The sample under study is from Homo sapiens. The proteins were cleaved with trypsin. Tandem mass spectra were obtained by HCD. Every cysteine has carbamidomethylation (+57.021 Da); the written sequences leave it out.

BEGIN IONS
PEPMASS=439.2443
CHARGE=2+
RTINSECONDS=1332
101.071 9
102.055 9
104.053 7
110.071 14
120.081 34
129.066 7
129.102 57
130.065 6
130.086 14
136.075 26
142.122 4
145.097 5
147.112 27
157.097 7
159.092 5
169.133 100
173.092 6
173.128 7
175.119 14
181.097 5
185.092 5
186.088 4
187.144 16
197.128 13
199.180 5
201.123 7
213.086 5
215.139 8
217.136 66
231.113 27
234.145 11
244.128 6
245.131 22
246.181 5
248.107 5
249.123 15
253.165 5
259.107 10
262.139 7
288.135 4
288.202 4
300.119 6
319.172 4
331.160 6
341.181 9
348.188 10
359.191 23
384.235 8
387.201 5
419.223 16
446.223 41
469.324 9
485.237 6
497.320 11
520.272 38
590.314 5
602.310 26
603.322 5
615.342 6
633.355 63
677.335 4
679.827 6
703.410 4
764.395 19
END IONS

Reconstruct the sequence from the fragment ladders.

Precursor m/z 439.2443 at 2+ works out to 876.474 Da neutral mass.

y series read C-terminus first; origin at water plus a proton (19.018):
y1 147.112: +128.094 = K
y2 234.145: +87.033 = S
y3 348.188: +114.043 = N
y4 419.223: +71.035 = A
y5 520.272: +101.049 = T
y6 633.355: +113.083 = L/I
y7 764.395: +131.040 = M
Mass difference, last y ion to MH+: 113.09 = L/I

Match = LMITANSK, mass (calc.) = 876.474 Da. The mass differences alone cannot distinguish L from I.

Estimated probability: 99%
Fragment annotation:
M immonium 104.05
y1-H2O 129.10
y1-NH3 130.09
y1 147.11
a2 217.14
y2 234.15
b2 245.13
y3-NH3 331.16
y3 348.19
y4 419.22
y5 520.27
y6-H2O 615.34
y6 633.36
y7 764.40